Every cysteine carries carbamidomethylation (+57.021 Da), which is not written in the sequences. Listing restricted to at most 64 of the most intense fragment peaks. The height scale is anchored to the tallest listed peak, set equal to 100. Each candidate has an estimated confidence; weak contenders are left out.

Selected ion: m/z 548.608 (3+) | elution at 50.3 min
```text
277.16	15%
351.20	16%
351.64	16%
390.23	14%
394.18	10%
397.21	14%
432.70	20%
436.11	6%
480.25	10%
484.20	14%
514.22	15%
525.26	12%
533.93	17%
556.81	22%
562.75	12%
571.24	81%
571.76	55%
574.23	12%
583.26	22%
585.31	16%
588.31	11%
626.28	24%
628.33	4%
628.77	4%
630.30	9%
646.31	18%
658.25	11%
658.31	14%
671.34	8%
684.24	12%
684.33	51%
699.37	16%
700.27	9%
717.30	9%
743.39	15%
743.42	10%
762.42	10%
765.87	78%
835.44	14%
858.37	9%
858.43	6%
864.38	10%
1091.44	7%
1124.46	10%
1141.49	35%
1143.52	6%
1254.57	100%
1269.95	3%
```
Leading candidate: LYIIGGYTHNDYSK (secure, 99%)
Formula: C76H110N18O23
Calculated mass: 1642.7991 Da
Intensity explained: 52%
Bonds covered: 8 of 13
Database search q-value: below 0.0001
Protein match: Kelch repeat-containing protein (Fjoh_1953, A5FII9)
Position in protein: 412-425
Taxon: Flavobacterium johnsoniae
Neutral mass: 1642.802 Da
Order taken from the database: T8-H9, N10-D11, Y12-K14
Fragment matches:
277.16: b2
390.23: b3
397.21: y3
432.70: y7++
514.22: y8++
571.24: y10++
626.28: y5
684.33: y12++
762.42: b7-H2O
765.87: y13++
864.38: y7
1124.46: y10-NH3
1141.49: y10
1254.57: y11

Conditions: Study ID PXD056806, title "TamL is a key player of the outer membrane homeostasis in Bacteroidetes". Organism of origin: Flavobacterium johnsoniae. Sample details: medium: CYE medium. Cleavage enzyme: trypsin. Measurements were performed with timsTOF Pro as the instrument.